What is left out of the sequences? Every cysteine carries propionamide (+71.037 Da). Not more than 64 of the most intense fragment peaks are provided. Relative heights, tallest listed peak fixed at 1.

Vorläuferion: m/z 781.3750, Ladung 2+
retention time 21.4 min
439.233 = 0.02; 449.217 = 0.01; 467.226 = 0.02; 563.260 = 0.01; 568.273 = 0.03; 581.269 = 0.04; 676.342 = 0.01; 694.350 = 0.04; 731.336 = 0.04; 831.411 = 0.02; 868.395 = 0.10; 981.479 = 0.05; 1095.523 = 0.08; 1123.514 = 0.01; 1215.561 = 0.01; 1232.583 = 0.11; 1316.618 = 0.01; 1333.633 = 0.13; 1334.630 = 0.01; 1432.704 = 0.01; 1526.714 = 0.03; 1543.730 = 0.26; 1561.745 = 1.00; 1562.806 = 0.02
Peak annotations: y3 (439.233) | b4-H2O (449.217) | b4 (467.226) | b5-H2O (563.260) | y4 (568.273) | b5 (581.269) | b6-H2O (676.342) | b6 (694.350) | y5 (731.336) | b7 (831.411) | y6 (868.395) | y7 (981.479) | y8 (1095.523) | b9 (1123.514) | y9-NH3 (1215.561) | y9 (1232.583) | y10 (1333.633) | y10 M+1 (1334.630) | y11 (1432.704) | precursor (1561.745)
Likeliest peptide: EVTHNIHYETYR - near certain
Monoisotopic mass: 1560.7321 Da
Precursor mass error: +2.1 ppm
Matched intensity: 85%
Bonds covered: 9 of 11
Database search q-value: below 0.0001

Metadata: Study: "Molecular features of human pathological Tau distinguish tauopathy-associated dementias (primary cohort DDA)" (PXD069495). The sample is from Homo sapiens. Sample conditions: material: cerebral cortex; clinical group: chronic traumatic encephalopathy; extract: sarkosyl-insoluble fraction. The digestion used trypsin. The mass spectrometer used for acquisition was timsTOF Pro.